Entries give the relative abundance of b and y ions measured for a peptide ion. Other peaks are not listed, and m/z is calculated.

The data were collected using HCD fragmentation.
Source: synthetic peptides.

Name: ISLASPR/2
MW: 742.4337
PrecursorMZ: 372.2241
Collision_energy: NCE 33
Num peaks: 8
175.119 12 y1
201.123 19 b2
272.166 7 y5^2+
272.172 7 y2
359.204 15 y3
430.241 48 y4
543.325 54 y5
630.357 100 y6

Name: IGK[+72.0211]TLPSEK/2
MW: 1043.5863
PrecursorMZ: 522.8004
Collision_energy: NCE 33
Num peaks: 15
147.113 31 y1
171.113 10 b2
276.155 5 y2
363.187 9 y3
371.229 19 b3
437.748 11 y7^2+
460.240 100 y4
466.258 3 y8^2+
472.277 5 b4
573.324 21 y5
585.361 2 b5
674.372 52 y6
874.488 15 y7
898.488 12 b8
931.509 76 y8

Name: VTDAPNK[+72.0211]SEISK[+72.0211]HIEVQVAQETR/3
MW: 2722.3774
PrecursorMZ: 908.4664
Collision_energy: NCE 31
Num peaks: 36
175.119 50 y1
201.123 50 b2
276.167 72 y2
316.150 62 b3
352.190 7 y6^2+
416.220 14 y7^2+
443.219 3 b8^2+
484.240 21 b5
533.268 6 y4
564.283 21 b10^2+
598.283 5 b6
604.305 31 y5
655.347 11 y11^2+
703.373 12 y6
798.399 12 b7
831.432 36 y7
885.431 12 b8
897.449 1 b15^2+
919.984 14 y15^2+
930.500 29 y8
963.500 15 y16^2+
1014.474 1 b9
1059.543 55 y9
1063.558 7 y17^2+
1096.066 4 b19^2+
1120.579 10 y18^2+
1169.106 100 y19^2+
1172.627 15 y10
1204.624 19 y20^2+
1214.590 3 b11
1309.686 9 y11
1312.662 4 y22^2+
1414.706 2 b12
1551.765 3 b13
1709.918 4 y14
1892.960 1 b16

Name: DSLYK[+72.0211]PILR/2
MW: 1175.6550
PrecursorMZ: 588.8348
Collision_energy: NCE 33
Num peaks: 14
175.119 20 y1
203.066 11 b2
249.674 1 y4^2+
288.203 4 y2
316.150 13 b3
349.732 3 y5^2+
401.287 2 y3
431.263 4 y6^2+
479.214 4 b4
487.805 2 y7^2+
498.340 100 y4
698.456 62 y5
861.519 84 y6
974.603 13 y7

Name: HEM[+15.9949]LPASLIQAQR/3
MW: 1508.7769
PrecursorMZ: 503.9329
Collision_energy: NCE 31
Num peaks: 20
175.119 100 y1
207.576 3 b3^2+
251.640 2 y4^2+
264.118 4 b4^2+
303.178 18 y2
312.644 12 b5^2+
374.215 35 y3
391.679 9 b7^2+
448.221 2 b8^2+
502.273 87 y4
527.228 59 b4
568.792 3 b10^2+
615.357 36 y5
622.345 4 y11^2+
695.318 17 b6
728.441 22 y6
782.350 19 b7
815.473 12 y7
886.510 6 y8
895.434 21 b8

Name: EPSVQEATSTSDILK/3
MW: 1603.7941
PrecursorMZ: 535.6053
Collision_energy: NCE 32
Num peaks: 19
147.113 100 y1
187.144 18 y3^2+
227.103 10 b2
260.197 18 y2
338.697 5 y6^2+
373.281 19 y3
382.213 4 y7^2+
468.256 2 y9^2+
488.308 13 y4
541.262 19 b5
575.340 29 y5
670.304 37 b6
676.388 28 y6
741.341 9 b7
763.420 53 y7
842.389 4 b8
864.467 30 y8
935.504 10 y9
1064.547 8 y10

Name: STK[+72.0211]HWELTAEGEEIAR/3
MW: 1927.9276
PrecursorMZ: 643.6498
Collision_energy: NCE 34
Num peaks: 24
175.119 34 y1
189.087 4 b2
246.156 16 y2
359.240 15 y3
389.203 2 b3
421.196 6 b6^2+
477.738 2 b7^2+
488.283 29 y4
526.262 14 b4
528.261 7 b8^2+
563.780 2 b9^2+
617.325 15 y5
674.347 100 y6
712.341 17 b5
803.389 65 y7
841.384 40 b6
842.397 21 b14^2+
874.427 58 y8
954.468 20 b7
975.474 28 y9
1055.516 5 b8
1088.558 5 y10
1126.553 4 b9
1403.680 2 y12

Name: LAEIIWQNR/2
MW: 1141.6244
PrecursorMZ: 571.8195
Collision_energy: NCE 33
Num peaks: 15
175.119 12 y1
185.128 58 b2
289.162 7 y2
302.154 2 y4^2+
314.171 61 b3
358.696 2 y5^2+
417.220 24 y3
427.255 16 b4
540.339 1 b5
603.300 97 y4
716.384 100 y5
726.419 1 b6
829.468 46 y6
958.510 49 y7
1029.548 24 y8

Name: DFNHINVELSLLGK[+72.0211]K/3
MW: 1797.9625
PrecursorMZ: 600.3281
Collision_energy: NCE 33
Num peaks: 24
147.113 15 y1
263.103 3 b2
315.713 1 y5^2+
347.229 23 y2
359.229 1 y6^2+
371.169 9 b6^2+
377.146 1 b3
404.250 100 y3
420.704 8 b7^2+
485.225 8 b8^2+
514.204 28 b4
517.334 95 y4
541.767 2 b9^2+
627.289 31 b5
630.419 35 y5
717.451 76 y6
741.331 62 b6
830.535 40 y7
840.400 60 b7
959.577 10 y8
969.442 64 b8
1082.526 8 b9
1169.559 7 b10
1172.688 1 y10

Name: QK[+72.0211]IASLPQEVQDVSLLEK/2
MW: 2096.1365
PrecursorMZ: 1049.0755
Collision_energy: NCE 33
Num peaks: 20
147.113 13 y1
276.155 15 y2
329.182 100 b2
389.239 15 y3
442.266 42 b3
502.324 13 y4
513.303 15 b4
589.356 28 y5
600.335 16 b5
688.424 20 y6
692.870 5 y12^2+
713.419 5 b6
803.451 19 y7
931.509 16 y8
1030.578 10 y9
1159.620 10 y10
1384.732 77 y12
1497.816 5 y13
1584.848 7 y14
1655.885 14 y15

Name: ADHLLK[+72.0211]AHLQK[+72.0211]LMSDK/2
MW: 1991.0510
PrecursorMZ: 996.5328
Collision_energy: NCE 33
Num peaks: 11
147.113 41 y1
324.130 100 b3
349.172 35 y3
437.214 51 b4
480.212 42 y4
550.298 39 b5
750.414 33 b6
821.452 24 b7
822.451 23 b13^2+
1034.555 20 y8
1643.894 23 b13